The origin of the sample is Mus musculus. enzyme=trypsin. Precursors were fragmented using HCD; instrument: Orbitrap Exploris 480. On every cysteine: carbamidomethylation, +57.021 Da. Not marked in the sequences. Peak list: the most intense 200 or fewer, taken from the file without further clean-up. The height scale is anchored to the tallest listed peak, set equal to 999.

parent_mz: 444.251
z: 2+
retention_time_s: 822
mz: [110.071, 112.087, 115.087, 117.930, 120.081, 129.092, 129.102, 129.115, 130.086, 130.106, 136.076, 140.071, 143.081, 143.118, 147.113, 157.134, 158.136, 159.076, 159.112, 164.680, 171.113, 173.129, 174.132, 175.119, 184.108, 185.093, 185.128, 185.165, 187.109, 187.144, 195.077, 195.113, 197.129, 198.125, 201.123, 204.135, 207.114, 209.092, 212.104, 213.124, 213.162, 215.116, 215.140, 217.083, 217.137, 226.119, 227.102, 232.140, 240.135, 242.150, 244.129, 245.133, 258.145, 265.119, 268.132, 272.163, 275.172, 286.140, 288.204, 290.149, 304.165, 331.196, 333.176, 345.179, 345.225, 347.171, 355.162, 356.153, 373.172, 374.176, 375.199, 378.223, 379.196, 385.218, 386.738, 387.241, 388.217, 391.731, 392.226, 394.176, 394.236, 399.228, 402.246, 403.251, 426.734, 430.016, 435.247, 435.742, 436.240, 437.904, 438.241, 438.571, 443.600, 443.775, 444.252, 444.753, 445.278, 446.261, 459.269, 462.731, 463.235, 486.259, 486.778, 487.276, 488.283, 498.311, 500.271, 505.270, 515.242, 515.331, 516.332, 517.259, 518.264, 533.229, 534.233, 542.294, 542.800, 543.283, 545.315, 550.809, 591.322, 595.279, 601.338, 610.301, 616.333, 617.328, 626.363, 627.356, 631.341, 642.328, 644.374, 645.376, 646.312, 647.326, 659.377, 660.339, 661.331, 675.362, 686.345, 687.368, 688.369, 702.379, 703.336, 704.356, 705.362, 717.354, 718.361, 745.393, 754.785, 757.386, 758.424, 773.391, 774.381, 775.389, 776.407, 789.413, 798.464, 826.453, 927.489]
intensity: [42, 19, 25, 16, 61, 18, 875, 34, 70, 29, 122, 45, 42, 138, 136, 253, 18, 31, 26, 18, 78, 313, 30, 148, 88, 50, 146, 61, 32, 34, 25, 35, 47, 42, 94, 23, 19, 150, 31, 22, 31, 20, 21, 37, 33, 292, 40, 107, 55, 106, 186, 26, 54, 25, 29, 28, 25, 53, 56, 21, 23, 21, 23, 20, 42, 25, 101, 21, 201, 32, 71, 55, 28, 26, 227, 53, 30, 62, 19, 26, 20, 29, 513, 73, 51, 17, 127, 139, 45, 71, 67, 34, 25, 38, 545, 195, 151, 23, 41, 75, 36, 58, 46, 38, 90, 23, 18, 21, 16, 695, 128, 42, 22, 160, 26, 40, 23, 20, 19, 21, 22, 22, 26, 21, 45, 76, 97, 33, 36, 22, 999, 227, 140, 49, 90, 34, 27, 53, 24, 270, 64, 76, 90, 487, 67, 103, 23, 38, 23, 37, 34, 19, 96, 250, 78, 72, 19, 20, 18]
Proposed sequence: DKELGLGR
Assignment confidence: firm
Elemental formula: C37H66N12O13
Calculated monoisotopic mass: 886.4872 Da
Explained intensity: 40%
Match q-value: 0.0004
Protein match: Calpain-1 catalytic subunit (Capn1, O35350)
Protein positions: 23-30
Annotated peaks: 112.087 imm. R-NH3, 129.115 imm. R, 175.119 y_1, 215.116 y_2-NH3, 226.119 b_2-H2O, 227.102 b_2-NH3, 232.140 y_2, 244.129 b_2, 245.133 b_2 13C, 345.179 a_3, 345.225 y_3, 355.162 b_3-H2O, 373.172 b_3, 374.176 b_3 13C, 378.223 y_7-NH3^2, 385.218 y_4-NH3, 386.738 y_7^2, 387.241 y_7^2 13C, 402.246 y_4, 403.251 y_4 13C, 435.247 precursor-H2O^2, 435.742 precursor-NH3^2, 436.240 precursor-NH3^2 13C, 444.252 precursor^2, 444.753 precursor^2 13C, 486.259 b_4, 515.331 y_5, 516.332 y_5 13C, 543.283 b_5, 626.363 y_6-H2O, 644.374 y_6, 645.376 y_6 13C